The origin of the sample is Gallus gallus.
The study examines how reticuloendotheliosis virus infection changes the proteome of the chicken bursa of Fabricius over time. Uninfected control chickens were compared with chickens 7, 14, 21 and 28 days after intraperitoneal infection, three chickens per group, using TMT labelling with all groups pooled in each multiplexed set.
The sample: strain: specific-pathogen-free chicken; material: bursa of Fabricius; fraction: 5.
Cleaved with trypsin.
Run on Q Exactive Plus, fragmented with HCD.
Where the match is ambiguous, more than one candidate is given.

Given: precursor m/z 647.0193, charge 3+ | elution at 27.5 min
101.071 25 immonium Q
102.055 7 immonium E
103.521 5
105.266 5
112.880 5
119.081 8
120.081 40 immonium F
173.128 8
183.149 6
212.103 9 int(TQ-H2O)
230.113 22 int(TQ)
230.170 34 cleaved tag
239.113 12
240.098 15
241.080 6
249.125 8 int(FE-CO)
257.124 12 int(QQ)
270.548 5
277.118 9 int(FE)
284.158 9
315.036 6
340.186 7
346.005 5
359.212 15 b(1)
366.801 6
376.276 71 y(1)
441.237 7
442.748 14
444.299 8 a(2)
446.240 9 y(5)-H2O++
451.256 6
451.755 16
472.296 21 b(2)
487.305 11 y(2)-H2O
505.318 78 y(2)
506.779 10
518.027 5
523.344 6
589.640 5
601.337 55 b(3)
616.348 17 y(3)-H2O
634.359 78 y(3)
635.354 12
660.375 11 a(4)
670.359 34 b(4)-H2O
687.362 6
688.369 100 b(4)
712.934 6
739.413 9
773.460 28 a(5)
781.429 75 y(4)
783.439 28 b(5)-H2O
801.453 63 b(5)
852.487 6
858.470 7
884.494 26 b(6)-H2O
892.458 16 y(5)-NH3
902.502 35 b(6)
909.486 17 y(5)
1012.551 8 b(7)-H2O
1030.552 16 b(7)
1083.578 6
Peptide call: [TMT6plex]-EIESLTQQFEEK[TMT6plex] (near certain)
Calculated monoisotopic mass: 1938.0352 Da | Error: +0.5 ppm | Explained intensity: 81% | From protein: Myosin-11 (MYH11, P10587) | Protein's organism: Gallus gallus | Precursor neutral mass: 1938.036 Da | Order not fixed by the main ion series: none